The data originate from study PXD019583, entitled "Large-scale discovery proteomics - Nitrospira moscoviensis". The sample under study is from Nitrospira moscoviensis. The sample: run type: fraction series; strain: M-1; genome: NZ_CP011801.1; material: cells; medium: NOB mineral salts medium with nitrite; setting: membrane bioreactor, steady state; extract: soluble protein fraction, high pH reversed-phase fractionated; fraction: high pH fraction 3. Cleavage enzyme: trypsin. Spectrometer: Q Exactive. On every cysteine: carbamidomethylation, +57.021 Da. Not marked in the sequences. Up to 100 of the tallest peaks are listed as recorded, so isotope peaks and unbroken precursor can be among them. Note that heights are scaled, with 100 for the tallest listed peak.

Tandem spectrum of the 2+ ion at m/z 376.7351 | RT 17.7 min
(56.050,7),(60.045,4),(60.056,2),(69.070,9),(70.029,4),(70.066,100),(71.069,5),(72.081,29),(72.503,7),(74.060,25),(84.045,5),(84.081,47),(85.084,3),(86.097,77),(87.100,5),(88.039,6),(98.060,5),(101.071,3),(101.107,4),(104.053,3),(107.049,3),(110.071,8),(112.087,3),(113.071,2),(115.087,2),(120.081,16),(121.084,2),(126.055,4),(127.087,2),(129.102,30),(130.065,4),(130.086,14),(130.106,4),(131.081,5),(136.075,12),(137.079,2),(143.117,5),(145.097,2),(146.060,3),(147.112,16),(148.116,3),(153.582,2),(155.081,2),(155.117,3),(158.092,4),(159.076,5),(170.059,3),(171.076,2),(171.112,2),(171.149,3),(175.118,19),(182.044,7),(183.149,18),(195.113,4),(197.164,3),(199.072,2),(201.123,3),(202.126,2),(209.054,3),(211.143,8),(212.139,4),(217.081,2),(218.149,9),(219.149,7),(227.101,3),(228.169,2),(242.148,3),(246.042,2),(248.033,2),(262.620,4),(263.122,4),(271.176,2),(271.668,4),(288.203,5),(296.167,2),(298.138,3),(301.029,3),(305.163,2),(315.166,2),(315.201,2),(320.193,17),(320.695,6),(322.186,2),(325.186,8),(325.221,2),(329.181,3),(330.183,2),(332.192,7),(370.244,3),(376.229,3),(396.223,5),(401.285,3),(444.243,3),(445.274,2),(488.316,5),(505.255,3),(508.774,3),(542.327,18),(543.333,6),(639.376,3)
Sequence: LPPLNAK, 0.99
Modified residues: none; Formula: C35H61N9O9; Theoretical neutral mass: 751.4592 Da; Cleavages seen: 6 of 6; Taxon: Nitrospira moscoviensis; Observed mass: 751.456 Da
Peak labels:
Imm-P 70.066
Imm-P iso1 71.069
Imm-K-NH3 84.081
Imm-K-NH3 iso1 85.084
Imm-L/I 86.097
Imm-L/I iso1 87.100
Imm-K 101.107
y1-H2O 129.102
y1-NH3 130.086
y1-H2O iso1 130.106
y1 147.112
y1 iso1 148.116
a2 183.149
internal PP 195.113
y2-NH3 201.123
b2 211.143
y2 218.149
y5²⁺ 271.668
y3-NH3 315.166
y6²⁺ 320.193
y6²⁺ iso1 320.695
internal PLN 325.186
y3 332.192
internal PLNA 396.223
y4 445.274
y5 542.327
y5 iso1 543.333
y6 639.376